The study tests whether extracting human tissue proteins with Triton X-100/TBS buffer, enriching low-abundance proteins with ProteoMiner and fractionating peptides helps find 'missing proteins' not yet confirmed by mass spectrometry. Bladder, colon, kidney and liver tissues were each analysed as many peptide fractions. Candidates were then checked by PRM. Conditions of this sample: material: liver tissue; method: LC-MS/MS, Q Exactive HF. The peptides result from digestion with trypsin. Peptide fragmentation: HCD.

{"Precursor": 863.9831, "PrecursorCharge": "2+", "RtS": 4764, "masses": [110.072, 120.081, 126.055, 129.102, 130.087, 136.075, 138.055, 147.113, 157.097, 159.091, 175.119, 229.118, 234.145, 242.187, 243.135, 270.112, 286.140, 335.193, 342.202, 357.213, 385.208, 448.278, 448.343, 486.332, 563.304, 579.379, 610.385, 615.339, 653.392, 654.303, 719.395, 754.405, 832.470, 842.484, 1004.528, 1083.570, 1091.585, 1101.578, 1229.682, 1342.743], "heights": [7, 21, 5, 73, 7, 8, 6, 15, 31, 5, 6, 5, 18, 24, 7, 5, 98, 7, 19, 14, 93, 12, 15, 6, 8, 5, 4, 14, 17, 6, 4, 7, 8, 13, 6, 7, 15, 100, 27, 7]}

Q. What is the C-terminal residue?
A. Lysine [K].

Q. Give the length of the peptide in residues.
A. Its length is 16 residues.

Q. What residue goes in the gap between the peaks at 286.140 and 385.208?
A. The separation is 99.068, consistent with valine (V) at residue mass 99.068.

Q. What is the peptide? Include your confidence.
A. [Carbamyl]-IEVIKPGDLGVDLTSK (prob. 0.99)

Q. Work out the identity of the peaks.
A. 129.10 -> a1 | 130.09 -> y1-17 | 147.11 -> y1 | 157.10 -> b1 | 229.12 -> int. EV | 234.15 -> y2 | 242.19 -> int. IK | 286.14 -> b2 | 335.19 -> y3 | 342.20 -> int. EVI | 357.21 -> a3 | 385.21 -> b3 | 448.28 -> y4 | 563.30 -> y5 | 615.34 -> y12^2 | 719.40 -> y7 | 1004.53 -> y10 | 1083.57 -> y11-18 | 1101.58 -> y11 | 1229.68 -> y12